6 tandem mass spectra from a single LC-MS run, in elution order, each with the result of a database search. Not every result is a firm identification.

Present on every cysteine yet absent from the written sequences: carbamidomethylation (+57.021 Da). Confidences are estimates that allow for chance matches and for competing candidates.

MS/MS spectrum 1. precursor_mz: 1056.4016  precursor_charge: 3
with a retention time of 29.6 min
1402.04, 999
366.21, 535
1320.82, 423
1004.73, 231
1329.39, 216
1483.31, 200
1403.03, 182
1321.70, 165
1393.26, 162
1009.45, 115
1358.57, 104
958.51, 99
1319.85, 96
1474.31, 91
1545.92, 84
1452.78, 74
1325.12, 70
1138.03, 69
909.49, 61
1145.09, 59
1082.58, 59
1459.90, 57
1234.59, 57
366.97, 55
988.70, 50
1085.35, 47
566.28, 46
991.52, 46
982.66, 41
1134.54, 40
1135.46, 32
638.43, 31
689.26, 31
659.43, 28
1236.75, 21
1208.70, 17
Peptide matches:
1) DYSEPGDDDDSDSDAEECTVIGVSEDMSK (prob. 0.60)
Neutral mass: 3166.183 Da
Peaks accounted for:
366.21: b3
1393.26: b26-H2O++ or y26-NH3++
1145.09: y21++
1236.75: b23++

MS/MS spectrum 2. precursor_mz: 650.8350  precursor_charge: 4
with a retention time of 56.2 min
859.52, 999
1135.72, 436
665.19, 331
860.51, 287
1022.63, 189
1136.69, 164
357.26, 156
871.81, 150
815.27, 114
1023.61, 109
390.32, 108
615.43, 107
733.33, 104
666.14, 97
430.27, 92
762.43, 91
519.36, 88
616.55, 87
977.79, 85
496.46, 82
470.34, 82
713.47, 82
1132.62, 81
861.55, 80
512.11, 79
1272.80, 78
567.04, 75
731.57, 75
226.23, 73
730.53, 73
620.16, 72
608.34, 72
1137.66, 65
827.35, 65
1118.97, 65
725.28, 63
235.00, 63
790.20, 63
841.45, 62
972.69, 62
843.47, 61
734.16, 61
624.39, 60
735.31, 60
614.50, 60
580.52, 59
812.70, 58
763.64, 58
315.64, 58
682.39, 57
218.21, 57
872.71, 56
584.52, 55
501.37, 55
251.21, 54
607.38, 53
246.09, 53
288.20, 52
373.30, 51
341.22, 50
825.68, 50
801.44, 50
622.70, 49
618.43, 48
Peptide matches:
1) RPIEFSEYIHPVCLPDKETAAK (prob. 0.99)
Mods: only the fixed ones; Precursor error: +0.2 ppm; Matched intensity: 60%; Neutral mass: 2599.311 Da; Residues the ladder does not order: R1-E4, F5-S6, E7-Y8, P11-V12, L14-P15, T19-A20, A21-K22
Peaks accounted for:
859.52: y8 or b7
1135.72: b9
665.19: y12++
1022.63: b8
1136.69: b9 13C
871.81: y15++ or b14++
815.27: b13++
1023.61: b8 13C
390.32: y4
615.43: a5
733.33: y13++
430.27: b7++ or y8++
762.43: y7
519.36: y5
977.79: b16++
496.46: b4
713.47: b6-NH3
1132.62: y10
1272.80: b10
567.04: y10++
226.23: a2
730.53: b6
790.20: y14++
972.69: y9
218.21: y2
501.37: y5-H2O
373.30: y4-NH3

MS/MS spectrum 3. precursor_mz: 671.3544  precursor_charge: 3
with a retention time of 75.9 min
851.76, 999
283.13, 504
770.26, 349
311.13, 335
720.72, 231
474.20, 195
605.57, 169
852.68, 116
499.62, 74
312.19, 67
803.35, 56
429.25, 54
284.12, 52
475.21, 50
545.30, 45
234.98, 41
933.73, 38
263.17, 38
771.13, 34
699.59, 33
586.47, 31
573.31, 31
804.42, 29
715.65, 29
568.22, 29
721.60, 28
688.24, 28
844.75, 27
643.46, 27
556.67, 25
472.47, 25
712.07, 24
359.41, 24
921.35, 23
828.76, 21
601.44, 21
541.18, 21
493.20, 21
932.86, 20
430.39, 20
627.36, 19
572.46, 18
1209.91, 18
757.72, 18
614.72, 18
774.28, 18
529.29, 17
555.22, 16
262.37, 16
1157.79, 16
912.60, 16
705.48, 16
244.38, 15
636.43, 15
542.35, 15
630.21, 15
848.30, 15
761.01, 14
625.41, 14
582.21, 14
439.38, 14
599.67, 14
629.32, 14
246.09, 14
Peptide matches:
1) FYYVDDPDGLKINIIAR (prob. 0.99)
Mods: none; Precursor error: -0.1 ppm; Matched intensity: 72%; Neutral mass: 2011.041 Da; Residues the ladder does not order: F1-Y2, P7-K11, I15-R17
Peaks accounted for:
851.76: y15++
283.13: a2
770.26: y14++
311.13: b2
720.72: y13++
474.20: b3
605.57: y11++
803.35: b6
475.21: b3 13C
545.30: a4
699.59: y6
586.47: y5
573.31: b4
804.42: b6 13C
688.24: b5
472.47: y4
359.41: y3

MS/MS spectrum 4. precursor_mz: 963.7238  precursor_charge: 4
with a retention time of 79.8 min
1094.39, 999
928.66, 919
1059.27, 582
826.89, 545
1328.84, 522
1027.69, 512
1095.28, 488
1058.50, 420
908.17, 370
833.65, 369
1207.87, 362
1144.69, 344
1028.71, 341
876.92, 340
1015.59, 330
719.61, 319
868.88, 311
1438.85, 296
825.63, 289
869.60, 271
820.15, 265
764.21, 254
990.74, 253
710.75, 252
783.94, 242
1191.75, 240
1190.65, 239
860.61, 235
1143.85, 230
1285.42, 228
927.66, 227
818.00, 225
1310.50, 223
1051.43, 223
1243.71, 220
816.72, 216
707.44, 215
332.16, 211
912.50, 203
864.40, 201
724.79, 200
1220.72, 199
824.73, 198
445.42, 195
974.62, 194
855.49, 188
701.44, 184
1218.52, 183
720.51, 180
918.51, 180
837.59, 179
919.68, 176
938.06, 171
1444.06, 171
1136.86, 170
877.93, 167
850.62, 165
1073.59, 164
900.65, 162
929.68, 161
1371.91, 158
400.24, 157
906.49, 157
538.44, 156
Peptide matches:
1) FFSDKETFHDIAQVASEFPEAQHYVGGNAALIGQK (prob. 0.90)
Mods: none; Precursor error: +1.8 ppm; Matched intensity: 36%; From protein: ADP dependent glucokinase (ADPGK, A0AC11B223); Neutral mass: 3850.866 Da; Residues the ladder does not order: F1-T7, F8-A12, E17-F18, P19-E20, A21-Y24, G26-L31, G33-K35
Peaks accounted for:
1094.39: y21++
928.66: y10
1027.69: y11
1058.50: y20++
833.65: b14++
1207.87: y23++
1028.71: y11 13C
876.92: y17++
1438.85: b12 or y14-NH3
764.21: y15++
783.94: b13++
1143.85: y22++
332.16: y3
912.50: b16++
445.42: y4
855.49: b7
1136.86: b31+++
929.68: y10 13C

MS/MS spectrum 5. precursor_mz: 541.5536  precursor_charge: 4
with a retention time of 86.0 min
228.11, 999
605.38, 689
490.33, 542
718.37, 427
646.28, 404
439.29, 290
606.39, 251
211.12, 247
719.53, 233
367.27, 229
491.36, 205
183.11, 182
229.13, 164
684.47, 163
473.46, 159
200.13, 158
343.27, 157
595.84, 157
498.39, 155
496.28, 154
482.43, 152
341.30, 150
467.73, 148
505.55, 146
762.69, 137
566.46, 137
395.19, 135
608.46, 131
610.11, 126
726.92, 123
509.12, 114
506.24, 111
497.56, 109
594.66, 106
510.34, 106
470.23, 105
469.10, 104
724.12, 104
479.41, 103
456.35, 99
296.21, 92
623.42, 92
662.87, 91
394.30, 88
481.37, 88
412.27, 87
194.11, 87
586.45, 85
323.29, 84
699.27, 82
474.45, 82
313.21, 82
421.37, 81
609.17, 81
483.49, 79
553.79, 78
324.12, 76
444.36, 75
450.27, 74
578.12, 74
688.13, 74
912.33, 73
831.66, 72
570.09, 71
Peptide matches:
1) LNLDALAQHLDKILDFPAR (prob. 0.99)
Mods: none; Precursor error: +0.2 ppm; Matched intensity: 51%; Neutral mass: 2162.185 Da; Residues the ladder does not order: L1-N2, A5-L6, L10-K12, P17-R19
Peaks accounted for:
228.11: b2
605.38: y5
490.33: y4
718.37: y6
646.28: y17+++
606.39: y5 13C
211.12: b2-NH3
719.53: y6 13C
491.36: y4 13C
343.27: y3
341.30: b3
762.69: y13++
726.92: y12++
594.66: y10++
456.35: b4
623.42: b6-NH3
662.87: y11++
323.29: b3-H2O
912.33: y16++
831.66: y7
570.09: y15+++

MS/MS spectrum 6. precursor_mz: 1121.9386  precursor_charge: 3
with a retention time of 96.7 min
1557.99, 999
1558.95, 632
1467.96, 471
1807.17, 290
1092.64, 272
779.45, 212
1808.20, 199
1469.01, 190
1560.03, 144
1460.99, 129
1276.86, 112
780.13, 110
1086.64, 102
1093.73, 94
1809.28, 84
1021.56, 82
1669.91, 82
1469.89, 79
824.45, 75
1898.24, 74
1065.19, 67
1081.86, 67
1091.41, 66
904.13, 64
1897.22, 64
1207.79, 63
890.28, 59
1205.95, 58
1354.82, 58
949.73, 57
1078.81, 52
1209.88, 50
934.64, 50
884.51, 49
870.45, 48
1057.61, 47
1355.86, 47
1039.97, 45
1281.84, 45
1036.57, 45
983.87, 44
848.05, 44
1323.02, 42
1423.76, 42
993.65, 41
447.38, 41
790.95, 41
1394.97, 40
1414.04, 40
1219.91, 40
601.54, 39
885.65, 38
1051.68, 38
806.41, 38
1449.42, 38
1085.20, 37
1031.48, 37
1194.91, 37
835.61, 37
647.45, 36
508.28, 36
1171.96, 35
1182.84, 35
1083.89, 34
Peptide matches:
1) WSPNPDKGLLVFLPELPPSALPTEFAWTIK (prob. 0.90)
Mods: none; Precursor error: -0.5 ppm; Matched intensity: 62%; From protein: Alpha-L-fucosidase 1 (FUCA1, A0AC11BM53); Neutral mass: 3362.794 Da; Residues the ladder does not order: W1-V11, P14-L16, P18-S19, A20-L21, P22-K30
Peaks accounted for:
1557.99: y14
1558.95: y14 13C
1467.96: b13
1807.17: b16
1092.64: y9
779.45: y14++
1808.20: b16 13C
1469.01: b13 13C
1460.99: y13
1276.86: y11
1093.73: y9 13C
1898.24: y17 13C
904.13: b16++
1897.22: y17
1207.79: b11
1354.82: b12
1355.86: b12 13C
601.54: y5-NH3

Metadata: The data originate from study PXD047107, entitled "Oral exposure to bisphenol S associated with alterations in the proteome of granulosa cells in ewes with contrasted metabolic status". The biological material was derived from Ovis aries. Sample details: strain: Ile-de-France; material: granulosa cells from preovulatory follicles; fraction: gel band 3. Cleaved with trypsin. The instrument used was LTQ Orbitrap Velos. Low-resolution MS/MS; allow 0.5 m/z on fragment masses.